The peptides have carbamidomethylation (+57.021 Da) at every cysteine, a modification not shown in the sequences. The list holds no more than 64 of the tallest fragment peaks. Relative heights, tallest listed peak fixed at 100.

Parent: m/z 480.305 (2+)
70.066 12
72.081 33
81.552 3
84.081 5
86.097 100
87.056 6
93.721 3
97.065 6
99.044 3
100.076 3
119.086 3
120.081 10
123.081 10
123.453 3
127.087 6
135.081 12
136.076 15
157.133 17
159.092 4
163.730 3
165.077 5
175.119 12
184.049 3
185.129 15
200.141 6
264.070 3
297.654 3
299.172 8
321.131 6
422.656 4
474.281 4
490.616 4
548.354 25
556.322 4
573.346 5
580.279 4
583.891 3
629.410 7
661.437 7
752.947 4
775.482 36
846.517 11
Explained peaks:
86.097,imm(L/I)
87.056,imm(N)
120.081,imm(F)
157.133,a2
175.119,y1
185.129,b2
299.172,b3
548.354,y4
661.437,y5
775.482,y6
846.517,y7
Peptide: LANLFLLR
Certainty: confident, 99%
PTMs: none | Calculated monoisotopic mass: 958.5964 Da | Share of listed intensity explained: 56% | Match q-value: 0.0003

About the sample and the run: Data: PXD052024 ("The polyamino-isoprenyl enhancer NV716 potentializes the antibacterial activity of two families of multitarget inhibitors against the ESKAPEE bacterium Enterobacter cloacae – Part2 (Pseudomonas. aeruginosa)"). Species of origin: Pseudomonas aeruginosa BWHPSA046. The protease here was trypsin. Instrument for these spectra: Q Exactive Plus. Processing: isotope clusters collapsed and converted to charge 1; other peaks left as measured.